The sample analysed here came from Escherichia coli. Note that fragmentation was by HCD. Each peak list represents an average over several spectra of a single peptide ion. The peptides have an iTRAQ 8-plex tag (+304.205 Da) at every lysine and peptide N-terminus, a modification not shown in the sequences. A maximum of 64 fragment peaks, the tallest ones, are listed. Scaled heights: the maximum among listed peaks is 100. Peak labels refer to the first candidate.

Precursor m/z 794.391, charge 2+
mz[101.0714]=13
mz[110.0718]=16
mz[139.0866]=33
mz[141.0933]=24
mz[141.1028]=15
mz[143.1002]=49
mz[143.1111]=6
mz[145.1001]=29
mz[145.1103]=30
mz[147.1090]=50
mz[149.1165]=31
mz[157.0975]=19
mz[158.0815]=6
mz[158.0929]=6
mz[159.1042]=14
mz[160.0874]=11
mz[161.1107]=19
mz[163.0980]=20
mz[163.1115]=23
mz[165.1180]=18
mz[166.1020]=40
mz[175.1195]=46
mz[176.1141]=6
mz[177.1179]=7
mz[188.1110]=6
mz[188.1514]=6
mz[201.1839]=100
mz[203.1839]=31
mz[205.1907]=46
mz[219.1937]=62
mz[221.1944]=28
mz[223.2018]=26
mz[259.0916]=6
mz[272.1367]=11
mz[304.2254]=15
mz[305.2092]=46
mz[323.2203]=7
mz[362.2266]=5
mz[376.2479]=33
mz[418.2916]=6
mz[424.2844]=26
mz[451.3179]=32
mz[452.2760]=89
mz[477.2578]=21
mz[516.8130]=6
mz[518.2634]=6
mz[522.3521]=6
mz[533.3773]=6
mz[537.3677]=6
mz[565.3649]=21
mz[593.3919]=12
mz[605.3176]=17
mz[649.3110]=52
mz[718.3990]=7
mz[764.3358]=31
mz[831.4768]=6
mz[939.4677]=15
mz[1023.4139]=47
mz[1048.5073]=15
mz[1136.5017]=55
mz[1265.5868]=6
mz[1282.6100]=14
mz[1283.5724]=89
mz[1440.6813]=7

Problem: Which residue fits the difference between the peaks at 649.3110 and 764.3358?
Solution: Subtraction gives 115.0248, which matches the residue mass of aspartate (D) (115.0269).

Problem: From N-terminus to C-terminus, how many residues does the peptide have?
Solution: Number of residues: 11.

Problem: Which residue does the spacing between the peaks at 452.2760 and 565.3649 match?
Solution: Difference 113.0889, in line with leucine or isoleucine (L/I) (residue mass 113.0841).

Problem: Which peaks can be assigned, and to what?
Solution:
  175.1195 y1
  518.2634 y4
  649.3110 y5
  764.3358 y6
  1023.4139 y9
  1136.5017 y10
  452.2760 b1
  565.3649 b2
  939.4677 b6
  158.0929 y1-NH3
  272.1367 y2-NH3
  1282.6100 b9-NH3
  424.2844 a1
  537.3677 a2
  101.0714 immonium Q
  305.2092 cleaved tag

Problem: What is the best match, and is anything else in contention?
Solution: FIGSDDMTQNR (0.99)

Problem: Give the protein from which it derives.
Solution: UPF0759 protein YecE (yecE, P37348), residues 200 to 210.

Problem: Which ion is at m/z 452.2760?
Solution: Peak at m/z 452.2760, assigned b1: the first residue (F), charge 1+.